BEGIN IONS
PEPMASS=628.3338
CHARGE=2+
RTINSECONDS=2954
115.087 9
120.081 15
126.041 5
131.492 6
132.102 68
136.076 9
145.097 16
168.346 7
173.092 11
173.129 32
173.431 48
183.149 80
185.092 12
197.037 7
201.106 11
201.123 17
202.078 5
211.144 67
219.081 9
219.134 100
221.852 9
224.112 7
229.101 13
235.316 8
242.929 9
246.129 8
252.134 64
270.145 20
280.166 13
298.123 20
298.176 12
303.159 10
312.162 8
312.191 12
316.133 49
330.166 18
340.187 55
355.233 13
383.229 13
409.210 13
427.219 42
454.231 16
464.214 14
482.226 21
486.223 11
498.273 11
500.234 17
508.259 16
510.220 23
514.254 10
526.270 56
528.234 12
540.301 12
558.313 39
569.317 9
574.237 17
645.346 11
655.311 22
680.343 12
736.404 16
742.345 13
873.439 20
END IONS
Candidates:
- ATPLPMSPLESL (prob. 0.99)
Modifications: none | Formula: C56H94N12O18S | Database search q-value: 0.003 | Cleavage: one end was not made by the enzyme | Residues the ladder does not order: A1-T2, P5-M6, P8-E10
Assigned peaks:
132.102  y1+
219.134  y2+
558.313  y5+
645.346  y6+
873.439  y8+
173.092  b2+
270.145  b3+
383.229  b4+
201.123  y2-H2O+
330.166  y3-H2O+
540.301  y5-H2O+
252.134  b3-H2O+
680.343  b7-H2O+
145.097  a2+
355.233  a4+
280.166  SPL-H2O internal
298.123  PMS-H2O internal
298.176  SPL internal
312.191  TPL internal
316.133  PMS internal
340.187  PLE internal
427.219  SPLE internal
526.270  PLPMS internal
655.311  PMSPLE internal

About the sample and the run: The proteins were cleaved with trypsin. For these measurements the instrument was Orbitrap Fusion and fragmentation was done by HCD.